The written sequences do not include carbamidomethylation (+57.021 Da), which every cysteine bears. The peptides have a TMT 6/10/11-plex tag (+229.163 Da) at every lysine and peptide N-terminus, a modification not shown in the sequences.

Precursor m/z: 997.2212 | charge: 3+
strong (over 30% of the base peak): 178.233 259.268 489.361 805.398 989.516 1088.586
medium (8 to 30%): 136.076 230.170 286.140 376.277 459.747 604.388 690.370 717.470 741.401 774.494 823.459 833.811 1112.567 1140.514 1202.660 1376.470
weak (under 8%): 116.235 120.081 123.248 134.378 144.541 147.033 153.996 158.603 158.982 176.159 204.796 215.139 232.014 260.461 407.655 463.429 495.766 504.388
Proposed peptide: AM(+15.99)LEDIAVLTGGEVITEDLGLDLK
Confidence: fairly confident, 90%
Next best: none
Calculated mass: 2988.6347 Da; Intensity explained: 53%; Cleavages seen: 9 of 23; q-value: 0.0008; From protein: Chaperonin GroEL (groEL, P28598); Organism: Bacillus subtilis; Neutral mass: 2988.642 Da; Stretches of unproven order: A1-E4, I6-A7, L9-L19
Marked peaks: int LT 215.14 | cleaved tag 230.17 | int GEV 286.14 | y1 376.28 | y2 489.36 | y3 604.39 | b4 690.37 | y4 717.47 | b5-64 741.40 | y5 774.49 | b5 805.40 | b7 989.52 | b8 1088.59

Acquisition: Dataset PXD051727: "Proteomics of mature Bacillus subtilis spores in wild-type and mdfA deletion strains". Source species: Bacillus subtilis PY79. Experimental condition: strain: PY79; material: mature spores; extract: high pH reversed-phase peptide fraction; fraction: 4. Proteins were proteolysed with trypsin. Measurements were performed with Orbitrap Fusion as the instrument.